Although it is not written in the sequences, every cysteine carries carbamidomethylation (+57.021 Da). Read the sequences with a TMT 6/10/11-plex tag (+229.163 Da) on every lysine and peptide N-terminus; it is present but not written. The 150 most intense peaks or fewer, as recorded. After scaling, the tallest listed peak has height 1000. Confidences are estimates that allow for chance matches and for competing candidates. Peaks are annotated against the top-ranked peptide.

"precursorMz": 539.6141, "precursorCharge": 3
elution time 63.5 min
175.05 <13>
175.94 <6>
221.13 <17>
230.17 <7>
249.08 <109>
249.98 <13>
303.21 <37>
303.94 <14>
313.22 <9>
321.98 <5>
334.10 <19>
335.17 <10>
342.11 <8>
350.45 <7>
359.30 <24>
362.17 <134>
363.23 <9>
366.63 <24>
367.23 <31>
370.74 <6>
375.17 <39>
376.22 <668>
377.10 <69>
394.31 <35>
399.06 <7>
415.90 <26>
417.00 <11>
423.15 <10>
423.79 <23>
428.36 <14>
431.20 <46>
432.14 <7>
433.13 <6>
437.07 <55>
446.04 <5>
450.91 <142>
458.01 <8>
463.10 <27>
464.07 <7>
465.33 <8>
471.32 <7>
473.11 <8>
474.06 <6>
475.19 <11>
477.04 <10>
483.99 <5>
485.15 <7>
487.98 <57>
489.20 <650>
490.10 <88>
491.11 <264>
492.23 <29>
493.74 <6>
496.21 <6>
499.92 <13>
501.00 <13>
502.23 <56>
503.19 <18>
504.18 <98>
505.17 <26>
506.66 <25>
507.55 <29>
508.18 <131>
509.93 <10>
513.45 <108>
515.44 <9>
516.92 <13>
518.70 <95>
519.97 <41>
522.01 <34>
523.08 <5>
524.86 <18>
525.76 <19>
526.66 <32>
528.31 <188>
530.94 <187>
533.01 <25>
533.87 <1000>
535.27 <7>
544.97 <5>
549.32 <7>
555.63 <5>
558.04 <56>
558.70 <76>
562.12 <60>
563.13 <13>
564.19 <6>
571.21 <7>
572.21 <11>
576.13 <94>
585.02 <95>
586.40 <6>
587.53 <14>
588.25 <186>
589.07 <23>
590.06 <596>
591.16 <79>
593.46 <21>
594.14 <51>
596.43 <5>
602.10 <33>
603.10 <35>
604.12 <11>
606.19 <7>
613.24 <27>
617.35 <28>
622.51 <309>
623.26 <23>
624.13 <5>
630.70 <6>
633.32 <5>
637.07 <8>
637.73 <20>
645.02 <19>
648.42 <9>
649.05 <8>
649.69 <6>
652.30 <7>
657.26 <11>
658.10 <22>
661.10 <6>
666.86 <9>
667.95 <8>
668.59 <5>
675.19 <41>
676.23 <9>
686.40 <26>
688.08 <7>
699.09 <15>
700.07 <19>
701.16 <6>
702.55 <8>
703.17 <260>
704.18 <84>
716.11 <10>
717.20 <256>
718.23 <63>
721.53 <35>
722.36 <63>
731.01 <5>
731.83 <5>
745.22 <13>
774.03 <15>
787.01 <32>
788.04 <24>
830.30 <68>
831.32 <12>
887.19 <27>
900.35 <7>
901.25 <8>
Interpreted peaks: y3 = 303.21; y4 = 431.20; y5 = 502.23; y7 = 717.20; y8 = 830.30; y8^2+ = 415.90; b6^2+ = 450.91; b7^2+ = 508.18; b9-18^2+ = 585.02; prec-18^3+ = 533.87; y4 iso1 = 432.14; y5 iso1 = 503.19; y7 iso1 = 718.23; y8 iso1 = 831.32
Best hit: EPMEALNTAQGAR
Probability: 99%
Modified residues: only the fixed ones | Molecular formula: C64[13C]4H114N19[15N]O23S | Precursor error: +0.8 ppm | Backbone bonds with an ion: 6 of 12 | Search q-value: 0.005 | From protein: Transmembrane protein 65 (Tmem65, Q4VAE3) | Residues: 55-67 | Species: Mus musculus | Stretches of unproven order: E1-A5, G11-R13

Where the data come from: The sample was taken from Mus musculus. The protease here was trypsin. The method of fragmentation was CID. Fragment tolerance: 0.5 m/z.